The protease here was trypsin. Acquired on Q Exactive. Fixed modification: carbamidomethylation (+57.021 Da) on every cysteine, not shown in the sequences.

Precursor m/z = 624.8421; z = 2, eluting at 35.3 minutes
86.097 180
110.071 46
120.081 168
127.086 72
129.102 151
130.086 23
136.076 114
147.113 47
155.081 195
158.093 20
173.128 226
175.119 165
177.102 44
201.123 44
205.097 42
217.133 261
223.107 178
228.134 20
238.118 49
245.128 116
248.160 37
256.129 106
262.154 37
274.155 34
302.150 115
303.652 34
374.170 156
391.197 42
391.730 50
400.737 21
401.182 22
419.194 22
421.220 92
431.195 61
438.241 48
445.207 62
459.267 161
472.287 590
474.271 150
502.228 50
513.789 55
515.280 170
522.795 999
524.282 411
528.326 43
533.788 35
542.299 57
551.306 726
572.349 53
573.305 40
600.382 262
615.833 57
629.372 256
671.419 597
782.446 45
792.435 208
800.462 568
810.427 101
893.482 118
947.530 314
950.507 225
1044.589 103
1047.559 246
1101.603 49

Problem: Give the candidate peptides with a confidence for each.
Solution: FGPFEAKPLSR
Probability correct: 99%

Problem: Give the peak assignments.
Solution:
  522.795 y9++
  551.306 y10++
  671.419 y6
  472.287 y4
  800.462 y7
  947.530 y8
  600.382 y5
  217.133 int. PF-CO
  173.128 int. LS-CO
  155.081 int. GP
  86.097 immonium L/I
  120.081 immonium F
  175.119 y1
  374.170 int. PFE
  474.271 y8++
  245.128 int. PF
  302.150 b3
  1044.589 y9
  127.086 int. GP-CO
  445.207 int. PFEA
  431.195 int. GPFE
  615.833 p-H2O++
  542.299 y10-H2O++
  513.789 y9-H2O++
  391.730 y7-H2O++
  1101.603 y10
  782.446 y7-H2O
  201.123 int. LS
  177.102 a2
  205.097 b2
  573.305 int. PFEAK
  262.154 y2
  274.155 a3
  400.737 y7++
  158.093 y1-NH3

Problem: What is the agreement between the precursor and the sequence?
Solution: The m/z should be 624.8404 in theory, so the error is +2.7 ppm.

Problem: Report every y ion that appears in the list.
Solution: y1, y2, y4, y5, y6, y7, y8, y9 and y10.